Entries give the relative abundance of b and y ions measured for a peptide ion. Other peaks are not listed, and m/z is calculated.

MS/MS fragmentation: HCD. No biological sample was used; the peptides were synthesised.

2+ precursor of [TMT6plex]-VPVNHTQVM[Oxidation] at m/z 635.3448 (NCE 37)
166.053 200 y1
265.122 160 y2
329.239 539 b1
388.734 370 b5++
393.180 20 y3
426.291 50 b2
439.258 430 b6++
503.288 310 b7++
525.360 200 b3
552.822 70 b8++
631.287 20 y5
639.403 999 b4
745.330 10 y6
776.462 180 b5
877.509 80 b6
941.451 30 y8
1005.568 20 b7

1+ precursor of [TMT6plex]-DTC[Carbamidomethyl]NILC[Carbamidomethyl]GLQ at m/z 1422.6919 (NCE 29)
147.076 10 y1
345.197 150 b1
446.245 90 b2
477.213 40 y4
590.297 30 y5
606.275 150 b3
720.318 569 b4
817.424 10 y7
833.402 999 b5
946.487 909 b6
1078.502 160 y9
1106.517 490 b7
1163.539 480 b8
1276.623 719 b9

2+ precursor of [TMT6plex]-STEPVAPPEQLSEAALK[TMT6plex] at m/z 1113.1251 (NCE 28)
317.202 40 b1
376.276 150 y1
418.250 50 b2
489.360 80 y2
547.292 490 b3
560.397 70 y3
631.434 80 y4
644.345 30 b4
706.403 170 y11++
743.414 270 b5
814.451 999 b6
839.982 70 y14++
847.509 60 y6
911.504 40 b7
960.593 40 y7
1088.651 50 y8
1137.599 30 b9
1265.657 30 b10
1314.747 60 y10
1378.742 30 b11
1411.799 769 y11
1482.837 170 y12
1678.958 150 y14

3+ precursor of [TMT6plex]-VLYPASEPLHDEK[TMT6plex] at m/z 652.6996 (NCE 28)
329.239 80 b1
376.276 70 y1
379.206 779 y4++
435.748 60 y5++
442.323 80 b2
484.274 999 y6++
505.318 220 y2
548.795 30 y7++
592.311 40 y8++
605.386 300 b3
620.345 480 y3
668.877 180 b10++
676.356 150 y10++
726.390 150 b11++
757.404 250 y4
757.888 50 y11++
773.476 100 b5
790.912 30 b12++
814.430 70 y12++
860.508 80 b6
870.488 70 y5
967.541 150 y6
989.551 440 b7
1199.687 170 b9

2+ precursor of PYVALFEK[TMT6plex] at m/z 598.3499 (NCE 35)
261.123 999 b2
360.192 440 b3
376.276 569 y1
431.229 270 b4
505.318 440 y2
652.387 799 y3
765.471 470 y4
836.508 649 y5
935.576 340 y6
1098.640 70 y7

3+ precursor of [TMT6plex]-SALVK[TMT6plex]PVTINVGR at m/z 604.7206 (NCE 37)
175.119 290 y1
232.140 50 y2
317.202 150 b1
331.209 40 y3
388.239 180 b2
445.252 60 y4
479.328 999 b5++
501.323 310 b3
527.855 20 b6++
558.336 70 y5
577.389 260 b7++
600.392 240 b4
606.885 220 y9++
627.913 430 b8++
656.419 150 y10++
659.383 170 y6
684.455 210 b9++
712.961 150 y11++
741.476 529 b10++
748.480 180 y12++
758.452 50 y7
791.011 80 b11++
819.521 220 b12++
855.505 809 y8
957.650 30 b5
1212.763 60 y9
1311.831 30 y10

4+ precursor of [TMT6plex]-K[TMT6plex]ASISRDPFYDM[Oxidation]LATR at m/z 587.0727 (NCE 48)
175.119 999 y1
276.167 140 y2
294.218 160 b1++
329.736 100 b2++
347.204 200 y3
367.910 90 b6+++
373.252 500 b3++
406.252 380 b7+++
429.794 260 b4++
438.603 40 b8+++
460.288 230 y4
473.310 280 b5++
487.626 50 b9+++
541.980 40 b10+++
551.361 50 b6++
580.322 330 b11+++
608.874 110 b7++
658.465 40 b2
730.935 30 b9++
745.497 30 b3
869.980 110 b11++